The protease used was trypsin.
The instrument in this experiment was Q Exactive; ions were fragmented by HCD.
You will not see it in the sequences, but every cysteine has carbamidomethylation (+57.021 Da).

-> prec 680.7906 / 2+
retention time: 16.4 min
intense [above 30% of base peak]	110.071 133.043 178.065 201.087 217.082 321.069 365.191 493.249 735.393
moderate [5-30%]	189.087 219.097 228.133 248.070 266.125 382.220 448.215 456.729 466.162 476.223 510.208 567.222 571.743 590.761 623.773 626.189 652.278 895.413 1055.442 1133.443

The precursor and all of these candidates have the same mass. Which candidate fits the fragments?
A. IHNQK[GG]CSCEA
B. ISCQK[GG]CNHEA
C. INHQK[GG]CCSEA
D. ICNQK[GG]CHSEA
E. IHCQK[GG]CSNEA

INHQK[GG]CCSEA, listed as C. Per candidate, the matched b and y ions number 9 for A, 2 for B, 13 for C, 3 for D and 2 for E.

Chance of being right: 0.99
Fragment assignments: 201.087: y2-H2O, 217.082: SE internal, 365.191: b3, 133.043: immonium C(cam), 110.071: immonium H, 493.249: b4, 321.069: CC internal, 735.393: b5, 189.087: SE-CO internal, 448.215: b6^2, 266.125: HQ internal, 248.070: CS internal, 571.743: b8^2, 1133.443: y8, 895.413: b6, 228.133: b2, 626.189: y5, 1055.442: b7, 466.162: y4, 567.222: y8^2, 476.223: b4-NH3, 219.097: y2